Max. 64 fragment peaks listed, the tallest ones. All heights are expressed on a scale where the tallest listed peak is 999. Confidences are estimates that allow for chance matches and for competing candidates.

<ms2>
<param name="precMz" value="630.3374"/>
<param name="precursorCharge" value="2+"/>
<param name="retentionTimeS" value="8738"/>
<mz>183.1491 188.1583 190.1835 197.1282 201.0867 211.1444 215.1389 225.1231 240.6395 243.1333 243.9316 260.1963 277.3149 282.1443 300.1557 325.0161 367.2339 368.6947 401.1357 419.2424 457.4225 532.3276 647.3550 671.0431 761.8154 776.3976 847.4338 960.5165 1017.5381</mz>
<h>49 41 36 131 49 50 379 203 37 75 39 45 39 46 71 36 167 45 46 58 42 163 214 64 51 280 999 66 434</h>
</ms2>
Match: ELGIAEDILMR
Assignment confidence: secure, 99%
PTMs: none | Formula: C54H94N14O18S | Monoisotopic mass: 1258.6591 Da | Error: +0.9 ppm | Matched intensity: 77% | Bond coverage: 7 of 10 | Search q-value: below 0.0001
Annotated peaks:
201.0867	int AE
215.1389	a2
225.1231	b2-18
243.1333	b2
282.1443	b3-18
300.1557	b3
419.2424	y3
532.3276	y4
647.3550	y5
776.3976	y6
847.4338	y7
960.5165	y8
1017.5381	y9

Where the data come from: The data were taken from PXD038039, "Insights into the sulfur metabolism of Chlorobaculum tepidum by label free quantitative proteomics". Sample origin: Chlorobaculum tepidum TLS. Sample conditions: material: whole cell lysate; time: 40 hours post incubation. Enzymatic digestion was performed using trypsin. Dissociation method: HCD.